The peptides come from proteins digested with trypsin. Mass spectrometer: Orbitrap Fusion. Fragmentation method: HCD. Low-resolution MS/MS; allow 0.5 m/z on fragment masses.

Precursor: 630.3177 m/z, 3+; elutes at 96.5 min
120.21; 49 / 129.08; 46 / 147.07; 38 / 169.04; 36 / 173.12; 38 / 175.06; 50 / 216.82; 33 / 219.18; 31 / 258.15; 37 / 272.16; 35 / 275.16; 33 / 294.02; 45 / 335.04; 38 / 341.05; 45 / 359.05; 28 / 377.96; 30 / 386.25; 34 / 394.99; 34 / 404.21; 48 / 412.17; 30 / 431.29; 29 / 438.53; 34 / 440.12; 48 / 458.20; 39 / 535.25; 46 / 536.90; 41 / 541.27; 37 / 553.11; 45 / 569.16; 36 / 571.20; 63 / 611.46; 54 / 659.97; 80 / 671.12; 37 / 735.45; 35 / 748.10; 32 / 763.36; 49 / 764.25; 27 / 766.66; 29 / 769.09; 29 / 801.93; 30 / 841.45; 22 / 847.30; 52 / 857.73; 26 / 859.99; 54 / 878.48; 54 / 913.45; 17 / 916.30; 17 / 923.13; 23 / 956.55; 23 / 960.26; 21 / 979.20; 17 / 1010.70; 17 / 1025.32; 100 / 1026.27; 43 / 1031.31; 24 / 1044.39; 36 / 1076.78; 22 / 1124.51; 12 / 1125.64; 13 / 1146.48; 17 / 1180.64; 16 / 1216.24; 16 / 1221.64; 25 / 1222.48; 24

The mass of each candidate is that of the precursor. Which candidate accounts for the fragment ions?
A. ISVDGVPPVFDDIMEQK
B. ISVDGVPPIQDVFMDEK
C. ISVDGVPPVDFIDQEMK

A. Number of matched b and y ions: 13 for A, 8 for B and 10 for C.

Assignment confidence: 0.99
Fragment matches: 1025.32 (y8), 659.97 (y11²⁺), 571.20 (b6), 611.46 (y10²⁺), 878.48 (y7), 763.36 (y6), 120.21 (imm. F), 404.21 (y3), 129.08 (y1-H2O), 535.25 (y4), 1026.27 (y8 M+1), 147.07 (y1), 173.12 (a2), 272.16 (a3), 275.16 (y2), 764.25 (y6 M+1), 1221.64 (y10), 1222.48 (y10 M+1), 1124.51 (y9)